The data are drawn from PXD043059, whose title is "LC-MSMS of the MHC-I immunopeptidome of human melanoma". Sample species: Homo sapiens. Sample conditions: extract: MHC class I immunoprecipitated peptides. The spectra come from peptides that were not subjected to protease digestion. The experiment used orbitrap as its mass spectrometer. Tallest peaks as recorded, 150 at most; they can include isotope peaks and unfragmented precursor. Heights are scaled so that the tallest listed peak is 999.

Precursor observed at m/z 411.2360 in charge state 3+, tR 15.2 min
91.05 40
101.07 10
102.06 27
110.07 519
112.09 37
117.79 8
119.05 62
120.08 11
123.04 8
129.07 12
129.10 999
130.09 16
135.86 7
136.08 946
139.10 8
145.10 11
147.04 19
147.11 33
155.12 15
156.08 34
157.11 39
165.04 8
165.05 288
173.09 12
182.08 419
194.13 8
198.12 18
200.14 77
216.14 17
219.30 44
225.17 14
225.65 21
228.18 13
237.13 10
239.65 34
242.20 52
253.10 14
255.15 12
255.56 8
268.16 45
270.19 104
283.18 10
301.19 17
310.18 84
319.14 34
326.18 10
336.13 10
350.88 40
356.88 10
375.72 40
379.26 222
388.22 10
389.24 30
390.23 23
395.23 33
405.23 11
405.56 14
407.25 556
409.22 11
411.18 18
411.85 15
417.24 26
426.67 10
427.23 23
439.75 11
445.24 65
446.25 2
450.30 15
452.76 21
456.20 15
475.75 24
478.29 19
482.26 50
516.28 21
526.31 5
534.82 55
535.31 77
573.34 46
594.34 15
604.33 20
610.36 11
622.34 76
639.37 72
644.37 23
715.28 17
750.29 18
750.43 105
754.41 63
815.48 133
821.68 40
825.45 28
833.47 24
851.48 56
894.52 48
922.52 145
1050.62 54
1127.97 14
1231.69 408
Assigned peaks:
  101.07 int. AG-CO
  110.07 immonium H
  112.09 immonium R-NH3
  129.07 int. AG
  136.08 immonium Y
  145.10 int. TA-CO
  173.09 int. TA
  182.08 y1
  198.12 int. SK-H2O
  200.14 int. AK
  216.14 int. SK
  239.65 b4 2+
  242.20 a2
  268.16 b5 2+
  270.19 b2
  283.18 int. KTA-H2O
  301.19 int. KTA
  310.18 y2
  375.72 b7 2+
  379.26 a3
  388.22 int. SKTA
  389.24 b3-H2O
  390.23 b3-NH3
  405.23 precursor-H2O 3+
  405.56 precursor-NH3 3+
  407.25 b3
  417.24 b8-H2O 2+
  450.30 a4
  452.76 b9-H2O 2+
  478.29 b4
  482.26 y4
  535.31 b5
  594.34 a6
  604.33 b6-H2O
  610.36 y5
  622.34 b6
  750.43 b7
  754.41 y7
  825.45 y8
  833.47 b8-H2O
  851.48 b8
  894.52 a9
  922.52 b9
  1050.62 b10
  1231.69 precursor
Proposed peptide: RIHAGSKTAKY
Probability: 0.99
Formula: C54H90N18O15; Theoretical neutral mass: 1230.6833 Da; Precursor mass error: +2.3 ppm; Share of listed intensity explained: 64%; Bond coverage: 9 of 10; Organism: Homo sapiens; Neutral mass: 1230.686 Da